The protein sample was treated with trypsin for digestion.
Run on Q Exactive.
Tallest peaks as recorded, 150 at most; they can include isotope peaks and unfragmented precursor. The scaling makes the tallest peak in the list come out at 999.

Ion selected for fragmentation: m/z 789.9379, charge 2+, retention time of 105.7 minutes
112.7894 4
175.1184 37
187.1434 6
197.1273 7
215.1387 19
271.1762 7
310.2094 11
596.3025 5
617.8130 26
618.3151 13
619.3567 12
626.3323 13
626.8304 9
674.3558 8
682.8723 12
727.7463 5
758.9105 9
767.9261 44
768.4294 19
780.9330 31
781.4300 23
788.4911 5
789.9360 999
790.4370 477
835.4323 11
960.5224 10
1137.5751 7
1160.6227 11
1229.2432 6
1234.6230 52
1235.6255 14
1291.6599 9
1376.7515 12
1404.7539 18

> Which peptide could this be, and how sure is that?
1) LTIPYRSEVTMLR, probability 99%

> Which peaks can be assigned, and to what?
175.1184 = y1, 187.1434 = a2, 197.1273 = b2-H2O, 215.1387 = b2, 271.1762 = y2-NH3, 310.2094 = b3-H2O, 617.8130 = y10-NH3 2+, 618.3151 = y10-NH3 2+ isotope, 619.3567 = y5, 626.3323 = y10 2+, 626.8304 = y10 2+ isotope, 674.3558 = y11-NH3 2+, 682.8723 = y11 2+, 780.9330 = precursor-H2O 2+, 781.4300 = precursor-H2O 2+ isotope, 789.9360 = precursor 2+, 790.4370 = precursor 2+ isotope, 835.4323 = y7, 960.5224 = b8, 1137.5751 = y9-NH3, 1160.6227 = b10, 1234.6230 = y10-NH3, 1235.6255 = y10-NH3 isotope, 1291.6599 = b11, 1376.7515 = a12, 1404.7539 = b12

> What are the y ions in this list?
y1, y5, y7, y10 and y11.

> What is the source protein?
Uncharacterized protein (C3747_64g100, A0A2V2WQN9, Trypanosoma cruzi), residues 26 to 38; the same sequence is also encoded elsewhere (other genes: 2).